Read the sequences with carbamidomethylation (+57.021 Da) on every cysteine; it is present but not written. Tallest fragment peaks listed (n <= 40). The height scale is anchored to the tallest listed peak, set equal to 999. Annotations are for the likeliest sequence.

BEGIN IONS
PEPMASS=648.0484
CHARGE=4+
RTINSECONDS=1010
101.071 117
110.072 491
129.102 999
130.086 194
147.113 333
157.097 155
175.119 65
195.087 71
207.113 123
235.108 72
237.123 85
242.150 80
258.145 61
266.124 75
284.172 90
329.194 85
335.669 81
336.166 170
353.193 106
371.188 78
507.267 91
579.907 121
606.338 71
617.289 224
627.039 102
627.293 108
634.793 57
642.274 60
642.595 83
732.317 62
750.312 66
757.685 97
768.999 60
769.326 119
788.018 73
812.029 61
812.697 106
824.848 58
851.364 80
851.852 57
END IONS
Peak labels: y1 +K (147.113) | y2 +H (284.172) | y11(2+) (642.274) | y13(2+) +TD (750.312) | y21(3+) (788.018) | y1-H2O (129.102) | y1-NH3 (130.086) | a2 (101.071) | GHA internal (266.124) | immonium H (110.072)
Proposed peptides:
- AGVLQGHAVQETDDTSHQEAACHK (uncertain)

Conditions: Organisms in this study: Homo sapiens and Mycobacterium tuberculosis H37Rv. Experimental condition: material: exhaled breath condensate; extract: total protein, trypsin digest. The proteins were cleaved with trypsin. Instrument: Q Exactive HF-X.